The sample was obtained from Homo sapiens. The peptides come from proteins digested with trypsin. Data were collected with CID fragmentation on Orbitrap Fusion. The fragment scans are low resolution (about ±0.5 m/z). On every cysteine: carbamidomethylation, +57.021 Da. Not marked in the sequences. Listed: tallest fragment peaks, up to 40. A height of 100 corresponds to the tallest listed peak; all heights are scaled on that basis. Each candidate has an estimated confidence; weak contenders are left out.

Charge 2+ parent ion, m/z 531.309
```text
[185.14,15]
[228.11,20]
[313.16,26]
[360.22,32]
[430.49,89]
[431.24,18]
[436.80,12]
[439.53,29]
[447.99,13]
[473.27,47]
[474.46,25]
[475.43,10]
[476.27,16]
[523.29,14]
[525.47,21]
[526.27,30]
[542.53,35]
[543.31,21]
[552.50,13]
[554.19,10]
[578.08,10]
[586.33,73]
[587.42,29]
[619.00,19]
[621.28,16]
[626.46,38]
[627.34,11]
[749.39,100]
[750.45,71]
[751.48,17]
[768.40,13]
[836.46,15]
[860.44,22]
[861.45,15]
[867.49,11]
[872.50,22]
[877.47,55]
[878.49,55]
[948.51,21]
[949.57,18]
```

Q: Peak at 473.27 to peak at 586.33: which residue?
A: Observed 113.06, residue mass 113.08, matched to leucine or isoleucine (L/I).

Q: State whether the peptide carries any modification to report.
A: Modifications to report: none.

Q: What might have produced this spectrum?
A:
#1 LAQYLINAR (confidence 0.99)

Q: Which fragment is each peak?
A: {"b2": 185.14, "y2-H2O": 228.11, "b3": 313.16, "y3": 360.22, "y4": 473.27, "b4": 476.27, "y5": 586.33, "y5 13C": 587.42, "y6": 749.39, "y7-NH3": 860.44, "y7-NH3 13C": 861.45, "y7": 877.47, "y8": 948.51}

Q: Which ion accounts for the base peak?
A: The identity of the m/z 749.39 peak is y6: the last 6 residues (YLINAR), charge 1+.

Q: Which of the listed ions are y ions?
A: y3, y4, y5, y6, y7 and y8.

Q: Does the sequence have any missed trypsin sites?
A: None.